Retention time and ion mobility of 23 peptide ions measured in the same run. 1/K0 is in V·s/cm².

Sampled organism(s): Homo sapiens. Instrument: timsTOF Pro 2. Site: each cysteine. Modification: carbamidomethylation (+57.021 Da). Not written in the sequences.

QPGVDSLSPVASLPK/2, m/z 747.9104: 67.8 min, 1/K0 1.032
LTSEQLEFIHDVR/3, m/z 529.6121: 63.6 min, 1/K0 0.843
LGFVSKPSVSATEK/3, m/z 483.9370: 45.8 min, 1/K0 0.862
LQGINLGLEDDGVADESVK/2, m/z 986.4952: 75.6 min, 1/K0 1.159
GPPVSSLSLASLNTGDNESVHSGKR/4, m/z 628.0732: 58.9 min, 1/K0 0.916
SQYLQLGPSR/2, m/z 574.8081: 52.4 min, 1/K0 0.905
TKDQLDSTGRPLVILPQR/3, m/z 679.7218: 58.0 min, 1/K0 0.929
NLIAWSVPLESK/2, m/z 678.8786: 81.6 min, 1/K0 0.972
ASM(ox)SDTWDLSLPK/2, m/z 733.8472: 69.9 min, 1/K0 1.012
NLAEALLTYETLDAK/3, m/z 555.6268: 89.4 min, 1/K0 0.885
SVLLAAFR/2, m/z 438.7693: 66.6 min, 1/K0 0.831
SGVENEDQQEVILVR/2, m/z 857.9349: 58.4 min, 1/K0 1.089
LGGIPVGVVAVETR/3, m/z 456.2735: 73.3 min, 1/K0 0.851
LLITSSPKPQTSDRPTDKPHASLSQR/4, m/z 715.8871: 40.1 min, 1/K0 1.007
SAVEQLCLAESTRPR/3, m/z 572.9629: 52.1 min, 1/K0 0.878
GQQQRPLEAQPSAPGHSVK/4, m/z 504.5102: 28.8 min, 1/K0 0.847
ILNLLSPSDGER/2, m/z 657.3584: 67.3 min, 1/K0 0.990
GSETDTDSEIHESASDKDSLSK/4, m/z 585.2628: 33.7 min, 1/K0 0.902
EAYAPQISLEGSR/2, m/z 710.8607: 59.0 min, 1/K0 1.019
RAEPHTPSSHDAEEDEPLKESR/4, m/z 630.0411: 29.4 min, 1/K0 0.911
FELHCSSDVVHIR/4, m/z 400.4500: 52.9 min, 1/K0 0.799
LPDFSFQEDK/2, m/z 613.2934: 65.8 min, 1/K0 0.947
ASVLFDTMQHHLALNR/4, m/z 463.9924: 66.5 min, 1/K0 0.849